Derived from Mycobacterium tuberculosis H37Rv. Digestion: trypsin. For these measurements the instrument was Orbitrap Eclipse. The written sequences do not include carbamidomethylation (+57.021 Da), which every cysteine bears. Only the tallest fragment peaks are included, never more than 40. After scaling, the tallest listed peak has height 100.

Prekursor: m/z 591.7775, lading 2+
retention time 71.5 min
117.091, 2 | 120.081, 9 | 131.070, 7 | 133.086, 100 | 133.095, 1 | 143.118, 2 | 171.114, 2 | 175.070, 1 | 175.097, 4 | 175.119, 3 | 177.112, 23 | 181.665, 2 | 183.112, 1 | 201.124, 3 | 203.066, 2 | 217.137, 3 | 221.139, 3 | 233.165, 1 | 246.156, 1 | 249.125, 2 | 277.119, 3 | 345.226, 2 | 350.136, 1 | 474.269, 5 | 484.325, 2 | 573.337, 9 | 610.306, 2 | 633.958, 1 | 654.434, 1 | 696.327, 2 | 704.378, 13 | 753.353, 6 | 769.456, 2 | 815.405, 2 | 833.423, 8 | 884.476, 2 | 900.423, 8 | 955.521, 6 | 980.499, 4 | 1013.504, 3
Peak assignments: y6 = 704.378, y5 = 573.337, immonium F = 120.081, y7 = 833.423, y4 = 474.269, y8 = 980.499, y1 = 175.119, b2 = 203.066, y7-H2O = 815.405, y3 = 345.226, b3 = 350.136, a2 = 175.070, y2 = 246.156
Peptide candidates:
* SDFEMVEVAR - 0.99
Monoisotopic mass: 1181.5387 Da
Mass error: +1.5 ppm
Matched intensity: 24%
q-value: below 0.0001
Order not shown by the fragments: S1-D2